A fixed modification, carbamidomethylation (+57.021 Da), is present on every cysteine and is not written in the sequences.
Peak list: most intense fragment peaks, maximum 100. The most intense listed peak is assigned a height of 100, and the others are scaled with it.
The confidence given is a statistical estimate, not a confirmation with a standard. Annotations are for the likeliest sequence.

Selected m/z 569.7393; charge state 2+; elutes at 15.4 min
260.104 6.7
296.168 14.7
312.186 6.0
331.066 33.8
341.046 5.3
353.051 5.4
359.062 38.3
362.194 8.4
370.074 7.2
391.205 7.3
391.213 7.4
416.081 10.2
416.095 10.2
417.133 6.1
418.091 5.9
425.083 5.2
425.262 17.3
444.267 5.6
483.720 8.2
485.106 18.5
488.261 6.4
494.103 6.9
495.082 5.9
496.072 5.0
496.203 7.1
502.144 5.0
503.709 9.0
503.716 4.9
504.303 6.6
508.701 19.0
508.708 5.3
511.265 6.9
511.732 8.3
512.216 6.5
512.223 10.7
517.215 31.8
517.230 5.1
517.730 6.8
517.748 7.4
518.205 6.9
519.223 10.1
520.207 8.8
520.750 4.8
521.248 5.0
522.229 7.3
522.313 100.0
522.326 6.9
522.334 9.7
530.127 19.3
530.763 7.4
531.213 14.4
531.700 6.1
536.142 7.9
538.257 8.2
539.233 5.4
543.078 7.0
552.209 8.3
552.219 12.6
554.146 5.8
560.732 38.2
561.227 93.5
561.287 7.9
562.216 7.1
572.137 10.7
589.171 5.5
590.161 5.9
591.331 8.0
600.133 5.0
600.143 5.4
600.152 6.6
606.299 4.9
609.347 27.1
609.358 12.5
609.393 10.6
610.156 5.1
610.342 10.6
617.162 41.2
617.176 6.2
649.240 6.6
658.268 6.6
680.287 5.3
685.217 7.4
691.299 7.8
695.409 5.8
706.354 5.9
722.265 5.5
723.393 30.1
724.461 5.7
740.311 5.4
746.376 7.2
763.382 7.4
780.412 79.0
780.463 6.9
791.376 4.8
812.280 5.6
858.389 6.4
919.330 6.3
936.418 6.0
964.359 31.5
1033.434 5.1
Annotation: 425.262 is y3 +LHR, 522.313 is y4 +P, 609.347 is y5 +S, 723.393 is y6 +N, 362.194 is y6++, 780.412 is y7 +G, 512.223 is y8++ +Y(ph), 359.062 is b2 +DY(ph), 416.081 is b3 +G, 530.127 is b4 +N, 617.162 is b5 +S, 964.359 is b8 +PLH, 504.303 is y4-H2O, 591.331 is y5-H2O, 296.168 is y5-H2O++, 706.354 is y6-NH3, 763.382 is y7-NH3, 503.709 is y8-NH3++, 600.133 is b5-NH3, 331.066 is a2, 520.750 is precursor-H3PO4++, 560.732 is precursor-H2O++, 561.227 is precursor-NH3++, 521.248 is precursor-H3PO4++ iso1
What it could be:
- DY(ph)GNSPLHR	confident
Monoisotopic mass: 1137.4604 Da; Error: +3.2 ppm; Share of listed intensity explained: 53%; Backbone bonds with an ion: 7 of 8; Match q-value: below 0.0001; Species: Homo sapiens; Observed mass: 1137.464 Da; Order not shown by the fragments: L7-H8

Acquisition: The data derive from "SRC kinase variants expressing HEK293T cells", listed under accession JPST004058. The sample analysed here came from Homo sapiens. Enzyme: trypsin.